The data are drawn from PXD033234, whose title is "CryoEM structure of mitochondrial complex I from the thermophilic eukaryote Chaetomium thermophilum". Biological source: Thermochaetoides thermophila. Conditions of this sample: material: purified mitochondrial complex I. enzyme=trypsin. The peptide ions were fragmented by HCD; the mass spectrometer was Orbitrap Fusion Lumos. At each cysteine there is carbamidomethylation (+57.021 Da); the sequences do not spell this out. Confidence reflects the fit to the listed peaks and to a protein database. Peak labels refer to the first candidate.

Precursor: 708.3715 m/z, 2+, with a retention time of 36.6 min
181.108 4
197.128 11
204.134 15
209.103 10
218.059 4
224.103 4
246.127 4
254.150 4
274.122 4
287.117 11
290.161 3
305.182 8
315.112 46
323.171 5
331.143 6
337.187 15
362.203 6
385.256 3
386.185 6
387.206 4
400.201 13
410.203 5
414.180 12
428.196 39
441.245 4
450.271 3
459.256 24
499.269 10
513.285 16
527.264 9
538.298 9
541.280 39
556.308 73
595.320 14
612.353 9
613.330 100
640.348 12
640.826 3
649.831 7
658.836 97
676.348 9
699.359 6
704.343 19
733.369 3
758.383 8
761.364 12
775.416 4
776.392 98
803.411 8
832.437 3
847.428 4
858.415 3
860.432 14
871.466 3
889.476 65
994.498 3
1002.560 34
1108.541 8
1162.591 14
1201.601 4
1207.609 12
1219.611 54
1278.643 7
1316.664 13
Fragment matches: y2 204.134; y3 305.182; y4 362.203; y5 459.256; y6 556.308; y7 613.330; y8 776.392; y9 889.476; y10 1002.560; y11 1162.591; y12 1219.611; y13 1316.664; y13^2+ 658.836; b2 197.128; b3 254.150; b4 414.180; b5 527.264; b6 640.348; b7 803.411; b8 860.432; y5-18 441.245; y6-18 538.298; y7-18 595.320; y8-18 758.383; y9-18 871.466; y12-18 1201.601; y13-18^2+ 649.831; a4 386.185; a5 499.269; a6 612.353; a7 775.416; a8 832.437; p-18^2+ 699.359; internal-GC 218.059; internal-CL-28 246.127; internal-CL 274.122; internal-PGC 315.112; internal-GCL 331.143; internal-CLL 387.206; internal-PPGTG 410.203; internal-PGCL 428.196; internal-PGCLL 541.280; internal-PGCLLY 704.343
ID: VPGCLLYGPPGTGK
Posterior probability: 0.99
Mods: only the fixed ones; Formula: C64H102N16O18S; Monoisotopic mass: 1414.7279 Da; Matched intensity: 86%; Bonds covered: 12 of 13; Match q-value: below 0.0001; Source protein: AAA+ ATPase domain-containing protein (CTHT_0001250, G0RZ07); Taxon: Chaetomium thermophilum; Observed mass: 1414.728 Da; Order taken from the database: G13-K14